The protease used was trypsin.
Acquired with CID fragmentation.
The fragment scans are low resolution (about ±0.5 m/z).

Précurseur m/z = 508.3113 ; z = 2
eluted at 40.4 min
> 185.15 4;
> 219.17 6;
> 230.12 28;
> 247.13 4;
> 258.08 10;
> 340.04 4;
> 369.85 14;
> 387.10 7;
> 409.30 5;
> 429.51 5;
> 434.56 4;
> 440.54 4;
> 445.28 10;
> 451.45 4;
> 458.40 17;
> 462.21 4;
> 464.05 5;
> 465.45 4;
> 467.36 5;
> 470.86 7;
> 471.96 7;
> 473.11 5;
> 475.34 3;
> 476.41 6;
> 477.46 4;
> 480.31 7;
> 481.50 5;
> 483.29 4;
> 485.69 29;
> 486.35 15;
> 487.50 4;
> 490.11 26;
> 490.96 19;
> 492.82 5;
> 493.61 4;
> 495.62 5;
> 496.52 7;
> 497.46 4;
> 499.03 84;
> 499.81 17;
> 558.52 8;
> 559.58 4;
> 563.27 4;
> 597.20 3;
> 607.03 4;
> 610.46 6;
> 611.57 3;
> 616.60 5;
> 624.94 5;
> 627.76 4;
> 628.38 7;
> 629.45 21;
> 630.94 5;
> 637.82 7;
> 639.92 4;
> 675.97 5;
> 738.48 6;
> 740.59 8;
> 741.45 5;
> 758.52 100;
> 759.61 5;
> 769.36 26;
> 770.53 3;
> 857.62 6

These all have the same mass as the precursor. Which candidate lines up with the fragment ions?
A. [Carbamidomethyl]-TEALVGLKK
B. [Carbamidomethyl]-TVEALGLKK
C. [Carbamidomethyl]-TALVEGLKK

Candidate B: [Carbamidomethyl]-TVEALGLKK.

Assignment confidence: very likely
Fragment matches:
a(2)	230.12
b(2)	258.08
b(3)	387.10
y(4)	445.28
b(4)	458.40
parent-18^2+	499.03
y(5)	558.52
y(5) 13C	559.58
b(6)	628.38
y(6)	629.45
y(7)	758.52
y(7) 13C	759.61
y(8)	857.62